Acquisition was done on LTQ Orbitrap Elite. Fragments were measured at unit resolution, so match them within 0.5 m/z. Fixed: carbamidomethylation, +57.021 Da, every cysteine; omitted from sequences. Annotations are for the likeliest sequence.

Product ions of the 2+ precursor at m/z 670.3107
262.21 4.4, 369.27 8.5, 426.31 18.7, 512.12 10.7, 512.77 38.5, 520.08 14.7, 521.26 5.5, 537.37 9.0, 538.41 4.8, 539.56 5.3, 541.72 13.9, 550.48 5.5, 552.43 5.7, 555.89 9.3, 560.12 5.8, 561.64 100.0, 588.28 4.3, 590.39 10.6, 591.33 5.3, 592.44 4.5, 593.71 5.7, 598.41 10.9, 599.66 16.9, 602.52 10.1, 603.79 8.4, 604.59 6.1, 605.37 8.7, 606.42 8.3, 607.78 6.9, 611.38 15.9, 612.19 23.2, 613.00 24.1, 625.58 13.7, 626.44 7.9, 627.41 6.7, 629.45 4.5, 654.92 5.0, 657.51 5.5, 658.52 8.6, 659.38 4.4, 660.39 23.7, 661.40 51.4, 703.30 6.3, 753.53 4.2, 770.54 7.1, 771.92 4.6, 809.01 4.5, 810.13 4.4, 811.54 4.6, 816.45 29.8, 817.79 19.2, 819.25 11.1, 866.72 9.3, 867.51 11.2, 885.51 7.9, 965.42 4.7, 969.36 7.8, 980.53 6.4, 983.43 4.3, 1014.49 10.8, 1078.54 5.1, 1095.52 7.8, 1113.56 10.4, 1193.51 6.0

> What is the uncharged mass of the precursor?
The neutral mass is 1338.607 Da, from (m/z − 1.00728) × 2.

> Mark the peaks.
262.21 (y2), 426.31 (b4-H3PO4), 590.39 (y5), 591.33 (y5 13C), 661.40 (p-H2O++), 753.53 (b7-H3PO4), 816.45 (y7), 867.51 (b8-H3PO4), 885.51 (y8-H3PO4), 980.53 (b9-H3PO4), 983.43 (y8), 1014.49 (y9-H3PO4), 1078.54 (b9), 1113.56 (y10-H3PO4)

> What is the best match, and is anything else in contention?
KVES[Phospho]PETNIDK
Probability correct: 99%

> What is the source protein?
Zinc finger CCCH domain-containing protein 11A (Zc3h11a, Q6NZF1), residues 309 to 319.